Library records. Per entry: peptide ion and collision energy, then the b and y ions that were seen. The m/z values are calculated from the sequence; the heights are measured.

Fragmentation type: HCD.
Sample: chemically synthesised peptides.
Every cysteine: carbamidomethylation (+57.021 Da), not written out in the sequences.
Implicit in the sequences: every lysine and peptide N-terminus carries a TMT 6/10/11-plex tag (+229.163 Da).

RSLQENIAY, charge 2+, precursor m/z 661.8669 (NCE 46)
182.081   54 "y1"; 253.118   9 "y2"; 357.727   46 "b4++"; 386.271   17 "b1"; 422.248   100 "b5++"; 473.303   8 "b2"; 479.269   98 "b6++"; 586.387   38 "b3"; 714.446   32 "b4"; 843.489   60 "b5"
957.531   90 "b6"

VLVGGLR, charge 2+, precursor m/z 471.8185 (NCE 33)
175.119   75 "y1"; 288.203   3 "y2"; 329.239   44 "b1"; 345.224   3 "y3"; 402.246   14 "y4"; 442.323   40 "b2"; 501.314   22 "y5"; 541.391   31 "b3"; 598.413   23 "b4"; 614.398   61 "y6"
655.434   100 "b5"; 768.518   33 "b6"

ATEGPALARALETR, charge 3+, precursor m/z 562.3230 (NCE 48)
175.119   63 "y1"; 276.167   100 "y2"; 301.207   28 "b1"; 373.219   1 "y6++"; 402.255   23 "b2"; 405.209   7 "y3"; 408.738   1 "y7++"; 518.293   8 "y4"; 531.298   30 "b3"; 548.819   8 "b9++"
549.325   9 "y10++"; 577.836   10 "y11++"; 584.338   2 "b10++"; 588.319   85 "b4"; 589.330   37 "y5"; 640.880   1 "b11++"; 642.357   2 "y12++"; 685.372   7 "b5"; 692.881   2 "y13++"; 705.401   2 "b12++"
756.409   27 "b6"; 869.493   6 "b7"

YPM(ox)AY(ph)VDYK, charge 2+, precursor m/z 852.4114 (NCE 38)
376.276   25 "y1"; 393.234   100 "b1"; 490.286   5 "b2"; 539.339   84 "y2"; 607.772   1 "y7++"; 637.322   3 "b3"; 654.366   23 "y3"; 656.298   5 "y8++"; 708.359   2 "b4"; 753.434   14 "y4"
951.388   1 "b5"; 996.464   7 "y5"; 1067.501   10 "y6"; 1311.589   3 "y8"

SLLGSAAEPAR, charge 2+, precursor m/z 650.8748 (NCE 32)
175.119   43 "y1"; 317.202   28 "b1"; 343.209   92 "y3"; 430.286   33 "b2"; 543.289   4 "y5"; 543.370   28 "b3"; 600.392   11 "b4"; 614.326   6 "y6"; 687.424   14 "b5"; 701.358   8 "y7"
758.379   31 "y8"; 829.498   33 "b7"; 871.463   32 "y9"; 958.541   100 "b8"; 984.547   21 "y10"; 1055.593   3 "b9"; 1126.631   13 "b10"

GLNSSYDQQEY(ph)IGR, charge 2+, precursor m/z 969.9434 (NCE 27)
175.119   11 "y1"; 232.140   21 "y2"; 287.192   5 "b1"; 345.224   11 "y3"; 400.276   17 "b2"; 514.319   19 "b3"; 588.254   16 "y4"; 601.351   11 "b4"; 688.383   10 "b5"; 717.297   5 "y5"
845.355   2 "y6"; 851.446   11 "b6"; 966.473   100 "b7"; 973.414   25 "y7"; 1088.441   11 "y8"; 1094.532   12 "b8"; 1222.590   6 "b9"; 1251.504   5 "y9"; 1338.536   6 "y10"; 1351.633   11 "b10"
1425.568   8 "y11"; 1594.662   5 "b11"; 1707.746   5 "b12"; 1764.768   3 "b13"

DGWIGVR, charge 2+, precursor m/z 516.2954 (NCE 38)
175.119   91 "y1"; 274.187   4 "y2"; 331.209   11 "y3"; 345.197   65 "b1"; 402.219   13 "b2"; 444.293   10 "y4"; 588.298   76 "b3"; 630.372   7 "y5"; 687.394   100 "y6"; 701.382   29 "b4"
758.403   79 "b5"; 857.472   15 "b6"

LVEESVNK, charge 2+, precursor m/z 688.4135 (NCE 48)
343.254   100 "b1"; 376.276   29 "y1"; 442.323   34 "b2"; 490.319   23 "y2"; 571.365   30 "b3"; 589.387   5 "y3"; 676.419   6 "y4"; 700.408   20 "b4"; 787.440   12 "b5"; 805.462   4 "y5"
886.508   1 "b6"; 934.504   2 "y6"; 1033.573   1 "y7"